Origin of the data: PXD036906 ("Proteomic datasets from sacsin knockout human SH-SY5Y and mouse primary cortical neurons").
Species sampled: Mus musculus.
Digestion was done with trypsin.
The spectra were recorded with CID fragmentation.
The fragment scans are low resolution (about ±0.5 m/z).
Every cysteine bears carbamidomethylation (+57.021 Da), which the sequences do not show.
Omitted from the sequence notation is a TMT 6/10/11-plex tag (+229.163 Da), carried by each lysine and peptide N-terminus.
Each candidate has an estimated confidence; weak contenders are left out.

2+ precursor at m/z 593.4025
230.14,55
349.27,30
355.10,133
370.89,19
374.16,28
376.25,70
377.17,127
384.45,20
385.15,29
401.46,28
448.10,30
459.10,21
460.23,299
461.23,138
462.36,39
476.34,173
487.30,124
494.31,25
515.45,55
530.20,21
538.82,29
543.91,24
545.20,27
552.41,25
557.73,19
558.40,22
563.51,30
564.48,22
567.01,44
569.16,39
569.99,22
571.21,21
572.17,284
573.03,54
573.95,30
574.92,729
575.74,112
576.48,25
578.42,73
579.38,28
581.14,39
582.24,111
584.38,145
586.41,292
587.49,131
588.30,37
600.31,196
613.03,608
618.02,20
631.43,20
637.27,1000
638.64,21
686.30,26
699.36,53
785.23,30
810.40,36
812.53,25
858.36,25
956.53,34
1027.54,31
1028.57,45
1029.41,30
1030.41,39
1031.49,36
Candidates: {"GSLLPLK": "75%", "GLSLPIK": "10%"}
Peak identities for the leading candidate:
230.14,55 = unknown
349.27,30 = unknown
355.10,133 = unknown
370.89,19 = unknown
374.16,28 = b2
376.25,70 = y1
377.17,127 = unknown
384.45,20 = unknown
385.15,29 = unknown
401.46,28 = unknown
448.10,30 = unknown
459.10,21 = unknown
460.23,299 = unknown
461.23,138 = unknown
462.36,39 = unknown
476.34,173 = unknown
487.30,124 = b3
494.31,25 = unknown
515.45,55 = unknown
530.20,21 = unknown
538.82,29 = unknown
543.91,24 = unknown
545.20,27 = unknown
552.41,25 = unknown
557.73,19 = unknown
558.40,22 = unknown
563.51,30 = unknown
564.48,22 = unknown
567.01,44 = unknown
569.16,39 = unknown
569.99,22 = unknown
571.21,21 = unknown
572.17,284 = unknown
573.03,54 = unknown
573.95,30 = unknown
574.92,729 = unknown
575.74,112 = unknown
576.48,25 = unknown
578.42,73 = unknown
579.38,28 = unknown
581.14,39 = unknown
582.24,111 = b4-H2O
584.38,145 = precursor-H2O^2
586.41,292 = y3
587.49,131 = y3 isotope
588.30,37 = unknown
600.31,196 = b4
613.03,608 = unknown
618.02,20 = unknown
631.43,20 = unknown
637.27,1000 = unknown
638.64,21 = unknown
686.30,26 = unknown
699.36,53 = unknown
785.23,30 = unknown
810.40,36 = unknown
812.53,25 = y5
858.36,25 = unknown
956.53,34 = unknown
1027.54,31 = unknown
1028.57,45 = unknown
1029.41,30 = unknown
1030.41,39 = unknown
1031.49,36 = unknown